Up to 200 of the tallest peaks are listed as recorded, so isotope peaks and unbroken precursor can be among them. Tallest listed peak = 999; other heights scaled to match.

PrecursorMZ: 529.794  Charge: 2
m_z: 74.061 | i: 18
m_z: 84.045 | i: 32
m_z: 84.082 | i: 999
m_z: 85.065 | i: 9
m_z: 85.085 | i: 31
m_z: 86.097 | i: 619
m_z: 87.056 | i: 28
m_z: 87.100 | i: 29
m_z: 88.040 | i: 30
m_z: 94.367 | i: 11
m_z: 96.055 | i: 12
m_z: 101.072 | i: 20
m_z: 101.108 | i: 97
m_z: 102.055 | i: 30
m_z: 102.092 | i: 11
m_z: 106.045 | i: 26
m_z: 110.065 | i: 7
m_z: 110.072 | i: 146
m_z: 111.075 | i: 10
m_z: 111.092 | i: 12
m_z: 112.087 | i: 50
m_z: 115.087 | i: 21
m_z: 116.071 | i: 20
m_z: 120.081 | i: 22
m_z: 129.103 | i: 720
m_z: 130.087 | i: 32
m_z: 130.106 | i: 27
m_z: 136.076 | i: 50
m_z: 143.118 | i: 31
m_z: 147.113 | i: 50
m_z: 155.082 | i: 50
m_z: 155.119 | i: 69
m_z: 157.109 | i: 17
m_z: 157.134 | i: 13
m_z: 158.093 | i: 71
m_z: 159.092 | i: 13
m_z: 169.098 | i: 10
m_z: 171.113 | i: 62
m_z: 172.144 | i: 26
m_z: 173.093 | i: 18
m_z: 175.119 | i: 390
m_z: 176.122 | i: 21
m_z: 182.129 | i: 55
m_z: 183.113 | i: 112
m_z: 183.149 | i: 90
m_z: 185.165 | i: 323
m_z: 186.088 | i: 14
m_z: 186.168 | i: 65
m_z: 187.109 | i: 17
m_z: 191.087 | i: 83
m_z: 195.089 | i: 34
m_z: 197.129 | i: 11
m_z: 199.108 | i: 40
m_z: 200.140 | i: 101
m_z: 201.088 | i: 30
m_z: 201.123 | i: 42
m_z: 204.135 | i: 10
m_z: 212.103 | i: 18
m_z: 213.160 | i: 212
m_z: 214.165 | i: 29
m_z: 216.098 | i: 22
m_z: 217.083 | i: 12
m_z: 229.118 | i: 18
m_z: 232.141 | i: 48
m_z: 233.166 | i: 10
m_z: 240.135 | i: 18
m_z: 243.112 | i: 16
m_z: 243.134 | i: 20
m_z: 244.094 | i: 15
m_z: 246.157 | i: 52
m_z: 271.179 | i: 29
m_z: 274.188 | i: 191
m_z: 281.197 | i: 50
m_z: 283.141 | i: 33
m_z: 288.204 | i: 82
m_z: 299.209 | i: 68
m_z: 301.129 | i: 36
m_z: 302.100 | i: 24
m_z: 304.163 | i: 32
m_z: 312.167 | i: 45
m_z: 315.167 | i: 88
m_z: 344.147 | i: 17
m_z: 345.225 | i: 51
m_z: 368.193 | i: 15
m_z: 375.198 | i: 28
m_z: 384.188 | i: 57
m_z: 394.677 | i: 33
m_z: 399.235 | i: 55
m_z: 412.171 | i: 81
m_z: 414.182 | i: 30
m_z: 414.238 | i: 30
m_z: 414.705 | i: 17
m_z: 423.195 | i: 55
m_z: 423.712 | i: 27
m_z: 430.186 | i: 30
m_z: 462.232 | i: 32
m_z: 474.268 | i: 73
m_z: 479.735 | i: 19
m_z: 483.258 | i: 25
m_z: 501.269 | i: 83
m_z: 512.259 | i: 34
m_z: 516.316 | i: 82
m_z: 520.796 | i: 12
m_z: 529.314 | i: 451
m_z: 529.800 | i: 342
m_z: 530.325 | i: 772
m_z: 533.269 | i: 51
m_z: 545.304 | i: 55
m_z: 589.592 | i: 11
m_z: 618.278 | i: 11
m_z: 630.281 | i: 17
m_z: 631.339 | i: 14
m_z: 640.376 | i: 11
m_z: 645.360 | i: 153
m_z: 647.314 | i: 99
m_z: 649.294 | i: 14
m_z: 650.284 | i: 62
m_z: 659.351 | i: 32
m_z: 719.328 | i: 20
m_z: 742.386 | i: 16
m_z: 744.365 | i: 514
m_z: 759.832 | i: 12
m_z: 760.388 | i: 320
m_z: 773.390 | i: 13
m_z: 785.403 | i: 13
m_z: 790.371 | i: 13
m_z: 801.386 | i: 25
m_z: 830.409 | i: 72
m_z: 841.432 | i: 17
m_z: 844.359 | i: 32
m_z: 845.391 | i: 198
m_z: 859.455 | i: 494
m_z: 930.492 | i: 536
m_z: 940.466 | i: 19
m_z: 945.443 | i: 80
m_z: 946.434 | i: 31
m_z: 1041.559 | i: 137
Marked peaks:
y1 175.119
y2 274.188
y4 516.316
y5 645.360
y6 760.388
y7 859.455
y8 930.492
b2 200.140
b3 299.209
b4 414.238
b7 785.403
y1-H2O 157.109
y1-NH3 158.093
b2-H2O 182.129
b2-NH3 183.113
b3-H2O 281.197
b4-NH3++ 199.108
a1 101.108
a2 172.144
parent-H2O++ 520.796
parent++ 529.800
int(VDE) 344.147
imm(E-H2O) 84.045
imm(K-NH3) 84.082
imm(L/I) 86.097
imm(D) 88.040
imm(E) 102.055
imm(R-NH3) 112.087
imm(K-NH3) 13C 85.085
imm(L/I) 13C 87.100
y1 13C 176.122
Best hit: KAVDELEVR (prob. 99%)
Molecular formula: C45H79N13O16 | Explained intensity: 43% | Bonds covered: 7 of 8 | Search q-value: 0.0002 | Source protein: Peptide chain release factor 2 (prfB, A0ABY3Z5C9) | Location: 118-126 | Organism: Streptomyces rimosus

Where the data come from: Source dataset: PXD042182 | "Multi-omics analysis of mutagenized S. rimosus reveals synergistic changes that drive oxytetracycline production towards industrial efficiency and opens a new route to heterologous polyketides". Taxon: Streptomyces rimosus subsp. rimosus. Sample details: material: cells. Digestion enzyme: trypsin. Acquisition was done on Q Exactive HF. Charge deconvolution was applied to those fragments whose charge was readable.